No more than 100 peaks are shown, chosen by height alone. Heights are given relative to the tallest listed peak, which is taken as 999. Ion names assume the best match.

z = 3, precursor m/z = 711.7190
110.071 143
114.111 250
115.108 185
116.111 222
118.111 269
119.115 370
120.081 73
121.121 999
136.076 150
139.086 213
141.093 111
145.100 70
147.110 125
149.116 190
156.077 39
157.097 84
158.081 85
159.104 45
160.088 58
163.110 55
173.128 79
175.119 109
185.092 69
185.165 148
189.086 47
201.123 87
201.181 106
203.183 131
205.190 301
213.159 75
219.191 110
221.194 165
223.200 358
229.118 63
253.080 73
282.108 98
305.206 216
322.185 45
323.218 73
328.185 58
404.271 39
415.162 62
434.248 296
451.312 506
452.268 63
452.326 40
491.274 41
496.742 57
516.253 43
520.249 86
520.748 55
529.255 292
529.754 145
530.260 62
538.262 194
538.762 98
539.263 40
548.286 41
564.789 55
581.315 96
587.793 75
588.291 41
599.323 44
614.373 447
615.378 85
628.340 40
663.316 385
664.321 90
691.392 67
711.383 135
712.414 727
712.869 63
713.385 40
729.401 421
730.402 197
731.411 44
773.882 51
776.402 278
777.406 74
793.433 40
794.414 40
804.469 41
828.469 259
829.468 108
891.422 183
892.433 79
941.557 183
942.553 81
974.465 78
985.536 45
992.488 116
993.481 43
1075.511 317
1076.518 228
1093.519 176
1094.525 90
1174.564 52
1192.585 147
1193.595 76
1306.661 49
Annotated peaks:
451.312 → y1
614.373 → y2
729.401 → y3
828.469 → y4
941.557 → y5
793.433 → y11++
434.248 → b1
491.274 → b2
548.286 → b3
663.316 → b4
776.402 → b5
891.422 → b6
992.488 → b7
1093.519 → b8
1192.585 → b9
974.465 → b7-H2O
1075.511 → b8-H2O
1174.564 → b9-H2O
328.185 → internal-LVD
136.076 → imm Y
114.111 → reporter
115.108 → reporter
116.111 → reporter
118.111 → reporter
119.115 → reporter
121.121 → reporter
615.378 → y2 M+1
664.321 → b4 M+1
730.402 → y3 M+1
731.411 → y3 M+2
777.406 → b5 M+1
829.468 → y4 M+1
892.433 → b6 M+1
942.553 → y5 M+1
1076.518 → b8-H2O M+1
1094.525 → b8 M+1
1193.595 → b9 M+1
Candidate: [+304.2054]-EGGDLN[+0.9840]TTVLVDYK[+304.2054] (0.99)
Molecular formula: C80[13C]14H153N21[15N]2O32
Theoretical neutral mass: 2132.1462 Da
Precursor mass error: -5.2 ppm
Explained intensity: 54%
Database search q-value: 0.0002
Protein match: Calx-beta domain-containing protein (C7M84_009545, A0A3R7PHL7)
Location: 362-375

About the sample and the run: The specimen is from Penaeus vannamei. The enzyme used for digestion was trypsin. Instrument = Q Exactive HF.